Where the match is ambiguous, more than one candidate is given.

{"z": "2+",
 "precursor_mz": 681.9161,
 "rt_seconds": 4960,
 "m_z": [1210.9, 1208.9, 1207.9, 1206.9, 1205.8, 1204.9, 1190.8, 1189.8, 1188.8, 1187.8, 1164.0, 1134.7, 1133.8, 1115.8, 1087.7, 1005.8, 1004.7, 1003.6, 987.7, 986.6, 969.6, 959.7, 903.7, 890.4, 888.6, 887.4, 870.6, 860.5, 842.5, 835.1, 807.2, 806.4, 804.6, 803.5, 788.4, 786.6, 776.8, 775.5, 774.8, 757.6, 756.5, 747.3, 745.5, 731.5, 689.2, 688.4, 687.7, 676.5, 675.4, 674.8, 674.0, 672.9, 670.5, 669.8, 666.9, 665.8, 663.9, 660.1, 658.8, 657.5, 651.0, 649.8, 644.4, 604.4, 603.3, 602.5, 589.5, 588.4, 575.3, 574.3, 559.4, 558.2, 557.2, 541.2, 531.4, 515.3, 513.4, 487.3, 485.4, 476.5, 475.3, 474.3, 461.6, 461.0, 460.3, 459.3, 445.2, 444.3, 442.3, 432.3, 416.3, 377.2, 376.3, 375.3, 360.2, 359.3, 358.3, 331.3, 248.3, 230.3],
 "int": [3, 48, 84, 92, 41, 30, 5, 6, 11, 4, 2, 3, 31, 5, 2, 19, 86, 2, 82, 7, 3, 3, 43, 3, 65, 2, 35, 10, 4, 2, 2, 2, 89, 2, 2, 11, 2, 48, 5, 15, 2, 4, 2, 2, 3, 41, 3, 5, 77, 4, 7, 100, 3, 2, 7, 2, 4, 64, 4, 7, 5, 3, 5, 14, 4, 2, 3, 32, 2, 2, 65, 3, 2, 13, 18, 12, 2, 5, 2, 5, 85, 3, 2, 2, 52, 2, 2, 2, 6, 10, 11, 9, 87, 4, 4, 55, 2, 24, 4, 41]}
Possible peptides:
1) (tmt)-ETVESIVK(tmt) (prob. 0.99)
Modifications: a TMT 6/10/11-plex tag on the N-terminus and a TMT 6/10/11-plex tag on K8; Share of listed intensity explained: 65%; Taxon: Paratrimastix pyriformis; Observed mass: 1361.818 Da; Order taken from the database: none
Peak identities: 672.9 precursor-H2O^2, 804.6 y5, 376.3 y1, 1004.7 y7, 475.3 y2, 987.7 b7, 675.4 y4, 888.6 b6, 559.4 b3, 359.3 b1, 460.3 b2, 775.5 b5, 903.7 y6, 688.4 b4, 870.6 b6-H2O, 588.4 y3, 331.3 a1, 1005.8 y7 M+1, 531.4 a3, 757.6 b5-H2O, 541.2 b3-H2O, 786.6 y5-H2O, 860.5 a6, 432.3 a2, 377.2 y1 M+1, 986.6 y7-H2O, 657.5 y4-H2O, 442.3 b2-H2O, 476.5 y2 M+1, 676.5 y4 M+1, 360.2 b1 M+1, 969.6 b7-H2O, 689.2 b4 M+1, 589.5 y3 M+1, 670.5 b4-H2O

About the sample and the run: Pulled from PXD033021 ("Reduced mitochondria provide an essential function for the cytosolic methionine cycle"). The sample was taken from Paratrimastix pyriformis. Sample details: material: cells; tmt channels: differential centrifugation subcellular fractions (LOPIT). Proteolysis was carried out with trypsin. Fragmentation was carried out by CID, with Orbitrap Fusion as the instrument. MS2 resolution: low (0.5 m/z tolerance).